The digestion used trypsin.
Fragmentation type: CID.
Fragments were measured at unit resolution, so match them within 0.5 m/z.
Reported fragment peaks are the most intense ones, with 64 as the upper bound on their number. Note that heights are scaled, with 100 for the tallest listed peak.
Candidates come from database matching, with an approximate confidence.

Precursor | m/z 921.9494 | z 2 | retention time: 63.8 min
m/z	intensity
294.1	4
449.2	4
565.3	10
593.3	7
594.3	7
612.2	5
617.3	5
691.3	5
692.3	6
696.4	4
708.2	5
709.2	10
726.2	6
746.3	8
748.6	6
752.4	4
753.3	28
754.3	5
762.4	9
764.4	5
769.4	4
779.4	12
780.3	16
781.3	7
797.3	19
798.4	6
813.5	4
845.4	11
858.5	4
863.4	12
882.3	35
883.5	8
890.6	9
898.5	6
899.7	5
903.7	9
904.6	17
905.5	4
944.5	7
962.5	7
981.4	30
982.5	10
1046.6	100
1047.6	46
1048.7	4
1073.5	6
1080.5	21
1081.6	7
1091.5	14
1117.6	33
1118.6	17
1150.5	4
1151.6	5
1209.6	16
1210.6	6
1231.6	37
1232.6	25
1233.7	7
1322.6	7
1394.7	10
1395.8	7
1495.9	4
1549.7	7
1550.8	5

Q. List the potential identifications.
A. FAETYNAPQEVEAVFK (0.99)

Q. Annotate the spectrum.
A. 294.1 (y(2) +FK), 593.3 (y(5) +EAV), 692.3 (y(6) +V), 1046.6 (y(9) +PQE), 1117.6 (y(10) +A), 1231.6 (y(11) +N), 1394.7 (y(12) +Y), 748.6 (y(13) 2+ +T), 449.2 (b(4)), 612.2 (b(5) +Y), 726.2 (b(6) +N), 797.3 (b(7) +A), 1151.6 (b(10) +PQE), 1549.7 (b(14)), 594.3 (b(5)-H2O), 708.2 (b(6)-H2O), 709.2 (b(6)-NH3), 779.4 (b(7)-H2O), 780.3 (b(7)-NH3), 769.4 (a(7)), 781.3 (b(7)-NH3 13C), 798.4 (b(7) 13C), 1047.6 (y(9) 13C), 1118.6 (y(10) 13C), 1395.8 (y(12) 13C), 1550.8 (b(14) 13C)

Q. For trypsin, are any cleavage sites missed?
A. None were missed.